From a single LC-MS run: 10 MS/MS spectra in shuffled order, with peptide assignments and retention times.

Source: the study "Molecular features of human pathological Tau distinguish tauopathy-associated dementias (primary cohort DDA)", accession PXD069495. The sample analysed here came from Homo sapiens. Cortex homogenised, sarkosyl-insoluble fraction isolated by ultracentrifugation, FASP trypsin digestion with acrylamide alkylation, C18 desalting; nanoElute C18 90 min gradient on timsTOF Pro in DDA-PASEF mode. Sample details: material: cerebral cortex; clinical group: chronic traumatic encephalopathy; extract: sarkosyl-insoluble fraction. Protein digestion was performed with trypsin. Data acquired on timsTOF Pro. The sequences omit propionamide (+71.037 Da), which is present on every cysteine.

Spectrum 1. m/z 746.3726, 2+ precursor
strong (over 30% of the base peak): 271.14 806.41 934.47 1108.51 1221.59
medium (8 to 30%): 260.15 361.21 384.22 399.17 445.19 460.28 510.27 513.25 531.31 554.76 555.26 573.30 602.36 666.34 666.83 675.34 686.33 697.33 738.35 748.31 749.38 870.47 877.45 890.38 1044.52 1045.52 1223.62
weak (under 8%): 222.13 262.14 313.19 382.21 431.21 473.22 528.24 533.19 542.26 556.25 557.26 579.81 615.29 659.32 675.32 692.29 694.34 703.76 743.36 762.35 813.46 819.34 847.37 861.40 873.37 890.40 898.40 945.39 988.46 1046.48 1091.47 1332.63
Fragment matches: y2+ at 262.14, b3+ at 271.14, y3+ at 361.21, b4+ at 384.22, y4+ at 460.28, y5+ at 531.31, y11++ at 554.76, y11++ 13C at 555.26, y6+ at 602.36, b6+ at 615.29, y13-H2O++ at 666.34, y13-NH3++ at 666.83, y13++ at 675.34, b7+ at 686.33, b8+ at 743.36, y7+ at 749.38, y8+ at 806.41, y10-CH4SO+ at 870.47, b9-NH3+ at 873.37, y9+ at 877.45, b9+ at 890.38, y10+ at 934.47, y11-NH3+ at 1091.47, y11+ at 1108.51, y12+ at 1221.59, y13-NH3+ at 1332.63
Putative IDs:
* AAQLCGAGM(+15.99)AAVVDK	0.99
Eluted at 32.7 min

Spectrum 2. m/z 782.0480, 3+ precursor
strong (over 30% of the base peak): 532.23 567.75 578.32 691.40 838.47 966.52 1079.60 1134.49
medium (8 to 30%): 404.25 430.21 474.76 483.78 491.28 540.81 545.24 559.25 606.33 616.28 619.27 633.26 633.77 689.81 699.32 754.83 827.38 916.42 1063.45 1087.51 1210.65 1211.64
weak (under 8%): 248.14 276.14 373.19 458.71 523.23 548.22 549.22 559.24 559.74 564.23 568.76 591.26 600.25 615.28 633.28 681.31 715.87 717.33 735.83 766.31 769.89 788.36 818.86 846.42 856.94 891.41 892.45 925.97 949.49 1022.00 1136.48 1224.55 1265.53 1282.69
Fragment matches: int MLQ at 373.19, y4+ at 404.25, b4+ at 430.21, y9-H2O++ at 474.76, y5+ at 491.28, b5+ at 545.24, y6+ at 578.32, b6+ at 616.28, y7+ at 691.40, b7-H2O+ at 699.32, b7+ at 717.33, y14-H2O++ at 769.89, b8+ at 788.36, y8+ at 838.47, b9+ at 916.42, y9-NH3+ at 949.49, y9+ at 966.52, y19++ at 1022.00, b10+ at 1063.45, y10+ at 1079.60, y20++ at 1087.51, b11+ at 1134.49, y11+ at 1210.65, y11+ 13C at 1211.64, b12+ at 1265.53
Putative IDs:
* VAMQDATAQM(+15.99)AMLQFISSGLSK	0.99
Eluted at 95.8 min

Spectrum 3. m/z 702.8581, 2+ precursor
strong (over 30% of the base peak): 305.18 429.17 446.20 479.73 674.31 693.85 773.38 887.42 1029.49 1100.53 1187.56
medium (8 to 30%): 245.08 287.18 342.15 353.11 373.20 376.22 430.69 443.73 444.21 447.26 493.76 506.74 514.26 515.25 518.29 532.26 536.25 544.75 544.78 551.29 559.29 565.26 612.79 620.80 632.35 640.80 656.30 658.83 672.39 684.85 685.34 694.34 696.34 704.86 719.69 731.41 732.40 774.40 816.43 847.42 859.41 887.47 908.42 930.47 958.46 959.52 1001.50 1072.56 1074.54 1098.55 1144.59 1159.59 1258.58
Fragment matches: y3-H2O+ at 287.18, y3+ at 305.18, y4+ at 376.22, b4-NH3+ at 429.17, b8++ at 444.21, b4+ at 446.20, y5+ at 447.26, b9++ at 479.73, b10-NH3++ at 506.74, b10++ at 515.25, y6+ at 518.29, b5+ at 559.29, b13-H2O++ at 620.80, y7+ at 632.35, b6-H2O+ at 656.30, b6+ at 674.31, precursor-H2O++ at 693.85, precursor-NH3++ at 694.34, y8+ at 731.41, b7+ at 773.38, b8+ at 887.42, a9+ at 930.47, b9+ at 958.46, y10+ at 959.52, a10+ at 1001.50, b10+ at 1029.49, y11+ at 1074.54, b11+ at 1100.53, b12+ at 1187.56, b13+ at 1258.58
Putative IDs:
* SRSDIDVNAAASAK	0.99
Eluted at 19.4 min

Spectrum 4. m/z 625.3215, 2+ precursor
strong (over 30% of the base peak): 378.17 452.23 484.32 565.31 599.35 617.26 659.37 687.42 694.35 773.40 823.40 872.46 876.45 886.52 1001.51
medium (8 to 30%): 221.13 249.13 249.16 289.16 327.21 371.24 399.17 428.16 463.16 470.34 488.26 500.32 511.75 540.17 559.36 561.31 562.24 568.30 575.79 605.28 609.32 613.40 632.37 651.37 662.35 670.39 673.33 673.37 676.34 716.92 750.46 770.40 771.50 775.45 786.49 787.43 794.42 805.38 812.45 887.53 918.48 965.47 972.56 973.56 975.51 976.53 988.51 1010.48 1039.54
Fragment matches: a2+ at 221.13, b2+ at 249.13, y3+ at 371.24, b3+ at 378.17, y4+ at 484.32, y5+ at 599.35, y6+ at 773.40, y7+ at 872.46, y8+ at 1001.51
Putative IDs:
* TFEVCDLPVR	0.99
Probable second peptide in the scan: LAAAILGGVDQIHIKPGAK, 3+, precursor 624.71. Ions: b4+ at 327.21, y5+ at 500.32, y6+ at 613.40, y7+ at 750.46
Eluted at 59.6 min

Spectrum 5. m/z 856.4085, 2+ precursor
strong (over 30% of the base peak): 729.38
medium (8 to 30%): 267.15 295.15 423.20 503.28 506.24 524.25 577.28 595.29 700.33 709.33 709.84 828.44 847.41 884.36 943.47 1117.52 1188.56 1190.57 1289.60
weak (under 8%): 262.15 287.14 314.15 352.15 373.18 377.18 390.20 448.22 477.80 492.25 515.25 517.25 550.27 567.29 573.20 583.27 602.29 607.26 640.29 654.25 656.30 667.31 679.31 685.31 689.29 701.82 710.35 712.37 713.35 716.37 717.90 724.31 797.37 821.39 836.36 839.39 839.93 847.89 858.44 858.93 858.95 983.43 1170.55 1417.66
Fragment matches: a2+ at 267.15, b2+ at 295.15, y3-NH3+ at 373.18, int FQT at 377.18, y3+ at 390.20, b3+ at 423.20, int FQTA at 448.22, y4+ at 503.28, b4-H2O+ at 506.24, b4+ at 524.25, y9-H2O++ at 550.27, a5+ at 567.29, b5-H2O+ at 577.28, int PELQD at 583.27, b5+ at 595.29, y12-H2O++ at 700.33, y12++ at 709.33, y6+ at 729.38, y7+ at 828.44, precursor-H2O++ at 847.41, precursor-NH3++ at 847.89, b7+ at 884.36, y8+ at 943.47, b8+ at 983.43, y9+ at 1117.52, y10-H2O+ at 1170.55, y10+ at 1188.56, y11+ at 1289.60, y12+ at 1417.66
Putative IDs:
* FFQTACDVPELQDK	0.99
Eluted at 60.1 min

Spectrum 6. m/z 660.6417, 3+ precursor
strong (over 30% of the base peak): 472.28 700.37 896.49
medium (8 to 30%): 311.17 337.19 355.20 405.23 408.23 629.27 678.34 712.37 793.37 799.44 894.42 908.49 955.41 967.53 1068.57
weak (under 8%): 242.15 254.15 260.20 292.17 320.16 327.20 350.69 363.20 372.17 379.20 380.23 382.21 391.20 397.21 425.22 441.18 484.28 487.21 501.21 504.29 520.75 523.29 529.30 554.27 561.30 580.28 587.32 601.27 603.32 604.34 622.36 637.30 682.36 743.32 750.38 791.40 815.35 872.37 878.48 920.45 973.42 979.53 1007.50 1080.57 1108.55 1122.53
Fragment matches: b3+ at 372.17, y3+ at 405.23, b8++ at 487.21, b4+ at 501.21, y4+ at 504.29, a5+ at 601.27, b5+ at 629.27, y5+ at 678.34, y6+ at 793.37, b6+ at 815.35, b7+ at 872.37, y7+ at 894.42, b8-H2O+ at 955.41, b8+ at 973.42, y8+ at 1007.50, y9+ at 1108.55
Putative IDs:
* SHFEQWGTLTDCVVMR	0.99
Eluted at 66.8 min

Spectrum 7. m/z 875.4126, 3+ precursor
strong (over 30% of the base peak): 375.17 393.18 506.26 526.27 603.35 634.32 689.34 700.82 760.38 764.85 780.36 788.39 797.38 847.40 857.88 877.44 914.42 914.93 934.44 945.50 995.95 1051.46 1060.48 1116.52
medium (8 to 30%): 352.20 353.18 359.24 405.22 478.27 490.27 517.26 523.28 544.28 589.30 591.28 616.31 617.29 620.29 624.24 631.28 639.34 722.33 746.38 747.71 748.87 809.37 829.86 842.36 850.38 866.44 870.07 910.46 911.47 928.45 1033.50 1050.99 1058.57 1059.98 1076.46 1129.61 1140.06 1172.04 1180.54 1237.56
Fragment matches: b3-H2O+ at 375.17, b3+ at 393.18, int LQY at 405.22, a4+ at 478.27, b4+ at 506.26, y9++ at 517.26, y4+ at 526.27, b5-H2O+ at 616.31, b5-NH3+ at 617.29, b5+ at 634.32, y5+ at 689.34, y12++ at 700.82, y6+ at 760.38, y14++ at 764.85, b6-NH3+ at 780.36, b6+ at 797.38, y7+ at 847.40, y16++ at 857.88, b7+ at 910.46, y17++ at 914.42, y17++ 13C at 914.93, y8+ at 934.44, y18++ at 995.95, y9+ at 1033.50, y19-H2O++ at 1050.99, y19-NH3++ at 1051.46, y19++ at 1059.98, y19++ 13C at 1060.48, y20++ at 1116.52, y21-NH3++ at 1172.04, y10+ at 1180.54, y11+ at 1237.56
Putative IDs:
* YTQLQYIGEGAYGM(+15.99)VSSAYDHVR	0.99
Eluted at 70.4 min

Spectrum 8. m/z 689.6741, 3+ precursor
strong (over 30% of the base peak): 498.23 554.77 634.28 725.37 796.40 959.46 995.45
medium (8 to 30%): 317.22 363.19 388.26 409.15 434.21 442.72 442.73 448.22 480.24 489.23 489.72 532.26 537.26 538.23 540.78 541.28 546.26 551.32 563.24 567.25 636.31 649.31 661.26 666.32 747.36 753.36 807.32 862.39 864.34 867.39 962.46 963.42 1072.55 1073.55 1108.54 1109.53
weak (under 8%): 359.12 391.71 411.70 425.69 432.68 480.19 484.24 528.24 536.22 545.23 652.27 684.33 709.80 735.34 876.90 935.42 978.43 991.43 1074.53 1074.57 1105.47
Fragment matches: y3+ at 317.22, y6++ at 363.19, y4+ at 388.26, int YAC at 409.15, b8-NH3++ at 425.69, b8++ at 434.21, int ACYA at 480.19, y8++ at 480.24, b9-H2O++ at 489.23, b9-NH3++ at 489.72, b9++ at 498.23, b10-NH3++ at 546.26, y5+ at 551.32, b10++ at 554.77, b5+ at 567.25, b11++ at 636.31, y11-NH3++ at 649.31, b6+ at 666.32, y6+ at 725.37, b7-H2O+ at 735.34, b7+ at 753.36, y7+ at 796.40, b8+ at 867.39, y8+ at 959.46, b9-NH3+ at 978.43, b9+ at 995.45, y9+ at 1072.55, b10+ at 1108.54, b10+ 13C at 1109.53
Putative IDs:
* KDHADVSNQLYACYAIGK	0.99
Eluted at 44.1 min

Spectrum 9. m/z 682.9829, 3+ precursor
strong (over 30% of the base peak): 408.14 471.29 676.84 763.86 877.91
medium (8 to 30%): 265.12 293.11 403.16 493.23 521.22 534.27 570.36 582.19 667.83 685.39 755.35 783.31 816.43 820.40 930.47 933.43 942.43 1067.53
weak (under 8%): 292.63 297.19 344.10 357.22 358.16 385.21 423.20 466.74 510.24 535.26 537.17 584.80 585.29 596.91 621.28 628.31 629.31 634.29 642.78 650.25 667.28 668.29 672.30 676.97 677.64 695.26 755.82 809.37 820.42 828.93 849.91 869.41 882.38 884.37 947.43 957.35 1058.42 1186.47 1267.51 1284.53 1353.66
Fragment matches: a2+ at 265.12, b2+ at 293.11, y3-NH3+ at 357.22, int DIC at 403.16, b3+ at 408.14, y4+ at 471.29, a4+ at 493.23, b4+ at 521.22, y9++ at 534.27, y5+ at 570.36, y11++ at 628.31, a5+ at 667.28, y12-H2O++ at 667.83, int PSTHNM at 668.29, y12++ at 676.84, precursor-H2O+++ at 676.97, y6+ at 685.39, b5+ at 695.26, y13-NH3++ at 755.35, y13++ at 763.86, y7+ at 816.43, y14++ at 820.40, y15-NH3++ at 869.41, y15++ at 877.91, y8+ at 930.47, y16-H2O++ at 933.43, y16++ at 942.43, y9+ at 1067.53
Putative IDs:
* YEDICPSTHNMDVPNIK	0.99
Eluted at 51.7 min

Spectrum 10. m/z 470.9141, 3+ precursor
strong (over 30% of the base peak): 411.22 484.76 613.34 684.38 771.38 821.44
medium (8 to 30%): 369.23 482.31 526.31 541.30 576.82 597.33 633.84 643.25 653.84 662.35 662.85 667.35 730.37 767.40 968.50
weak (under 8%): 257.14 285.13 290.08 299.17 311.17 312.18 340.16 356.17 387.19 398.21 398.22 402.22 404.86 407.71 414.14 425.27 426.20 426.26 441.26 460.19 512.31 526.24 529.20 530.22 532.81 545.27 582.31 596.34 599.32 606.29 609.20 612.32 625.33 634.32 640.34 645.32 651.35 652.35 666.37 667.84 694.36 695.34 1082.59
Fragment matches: int FH-CO at 257.14, int FH at 285.13, int NAL at 299.17, y2+ at 312.18, int FHA at 356.17, int LFH at 398.22, y7-H2O++ at 402.22, y7++ at 411.22, y3+ at 425.27, b5-NH3+ at 426.20, y8++ at 484.76, y4+ at 526.31, y9++ at 541.30, y10++ at 576.82, y5+ at 613.34, y11-NH3++ at 625.33, y11++ at 633.84, y12-NH3++ at 653.84, y12++ at 662.35, y12++ 13C at 662.85, y6-H2O+ at 666.37, y6-NH3+ at 667.35, y6+ at 684.38, y7+ at 821.44, y8+ at 968.50
Putative IDs:
* SGNALFHASTLHR	0.99
Eluted at 24.6 min